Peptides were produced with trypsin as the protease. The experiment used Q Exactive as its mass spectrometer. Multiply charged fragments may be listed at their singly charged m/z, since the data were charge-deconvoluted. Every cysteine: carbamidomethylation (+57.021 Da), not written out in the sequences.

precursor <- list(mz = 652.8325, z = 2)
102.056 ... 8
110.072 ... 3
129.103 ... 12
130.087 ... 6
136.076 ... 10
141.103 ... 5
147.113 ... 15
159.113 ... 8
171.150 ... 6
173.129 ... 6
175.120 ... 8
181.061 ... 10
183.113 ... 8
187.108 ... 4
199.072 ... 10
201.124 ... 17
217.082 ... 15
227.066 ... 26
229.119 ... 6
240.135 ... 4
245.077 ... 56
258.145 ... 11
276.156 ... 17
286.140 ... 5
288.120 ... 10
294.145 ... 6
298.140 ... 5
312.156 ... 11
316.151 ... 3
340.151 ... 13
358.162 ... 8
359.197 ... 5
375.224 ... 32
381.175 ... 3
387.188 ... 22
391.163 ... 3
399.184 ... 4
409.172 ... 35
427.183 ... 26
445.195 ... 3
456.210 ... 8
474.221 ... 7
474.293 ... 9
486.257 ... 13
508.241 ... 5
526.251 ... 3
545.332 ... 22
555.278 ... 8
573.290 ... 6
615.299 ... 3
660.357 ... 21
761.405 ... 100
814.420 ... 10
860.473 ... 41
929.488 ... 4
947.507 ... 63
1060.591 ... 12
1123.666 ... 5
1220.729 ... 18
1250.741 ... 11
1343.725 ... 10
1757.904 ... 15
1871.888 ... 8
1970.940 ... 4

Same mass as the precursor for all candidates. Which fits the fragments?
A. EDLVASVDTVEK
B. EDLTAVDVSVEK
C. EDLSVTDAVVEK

The answer is EDLSVTDAVVEK, option C. How many b and y ions does each candidate match? 8 for A, 7 for B and 13 for C.

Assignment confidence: confident, 99%
Marked peaks: 102.056 (a1), 129.103 (y1-H2O), 130.087 (y1-NH3), 147.113 (y1), 159.113 (int(SV-CO)), 173.129 (int(LS-CO)), 183.113 (int(LS-H2O)), 187.108 (int(SV)), 201.124 (int(LS)), 217.082 (a2), 227.066 (b2-H2O), 229.119 (int(DL)), 245.077 (b2), 258.145 (y2-H2O), 276.156 (y2), 286.140 (int(DAV)), 288.120 (int(TDA)), 298.140 (int(DLS-H2O)), 316.151 (int(DLS)), 340.151 (b3-H2O), 358.162 (b3), 375.224 (y3), 387.188 (int(VTDA)), 427.183 (b4-H2O), 445.195 (b4), 474.293 (y4), 526.251 (b5-H2O), 545.332 (y5), 660.357 (y6), 761.405 (y7), 860.473 (y8), 929.488 (y9-H2O), 947.507 (y9), 1060.591 (y10)